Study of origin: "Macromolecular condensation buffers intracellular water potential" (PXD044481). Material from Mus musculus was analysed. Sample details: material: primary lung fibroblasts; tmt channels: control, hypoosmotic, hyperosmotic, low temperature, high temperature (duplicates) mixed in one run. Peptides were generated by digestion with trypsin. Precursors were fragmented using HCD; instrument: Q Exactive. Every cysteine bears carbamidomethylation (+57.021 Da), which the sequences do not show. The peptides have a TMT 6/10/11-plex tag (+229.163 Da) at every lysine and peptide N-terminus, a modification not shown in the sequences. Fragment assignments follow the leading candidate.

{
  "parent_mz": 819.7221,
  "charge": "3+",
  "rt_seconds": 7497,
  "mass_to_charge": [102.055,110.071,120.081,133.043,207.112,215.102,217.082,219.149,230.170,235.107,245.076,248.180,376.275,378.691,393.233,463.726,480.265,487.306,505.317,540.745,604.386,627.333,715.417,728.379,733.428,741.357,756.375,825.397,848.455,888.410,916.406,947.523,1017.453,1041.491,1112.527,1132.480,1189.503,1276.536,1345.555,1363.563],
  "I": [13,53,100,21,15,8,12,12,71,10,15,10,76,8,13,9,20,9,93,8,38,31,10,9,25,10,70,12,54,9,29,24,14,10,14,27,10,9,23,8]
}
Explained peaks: 376.275 [y1]; 505.317 [y2]; 604.386 [y3]; 733.428 [y4]; 848.455 [y5]; 947.523 [y6]; 393.233 [b1]; 480.265 [b2]; 627.333 [b3]; 756.375 [b4]; 916.406 [b5]; 1017.453 [b6]; 1132.480 [b7]; 1189.503 [b8]; 1276.536 [b9]; 1363.563 [b10]; 487.306 [y2-H2O]; 715.417 [y4-H2O]; 1345.555 [b10-H2O]; 728.379 [a4]; 888.410 [a5]; 207.112 [int(SF-CO)]; 215.102 [int(VD)]; 217.082 [int(TD)]; 235.107 [int(SF)]; 245.076 [int(DE)]; 102.055 [imm. E]; 120.081 [imm. F]; 133.043 [imm. C(cam)]; 230.170 [tag ion]
Suggested sequence: YSFECTDGSSFVDEVEK
Conf.: 99%
Chemical formula: C102[13C]8H163N21[15N]2O38S
Precursor error: -0.6 ppm
Share of listed intensity explained: 86%
Bonds covered: 16 of 16
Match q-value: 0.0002
Protein: Slit homolog 2 protein (Slit2, Q9R1B9)
Protein positions: 1494-1510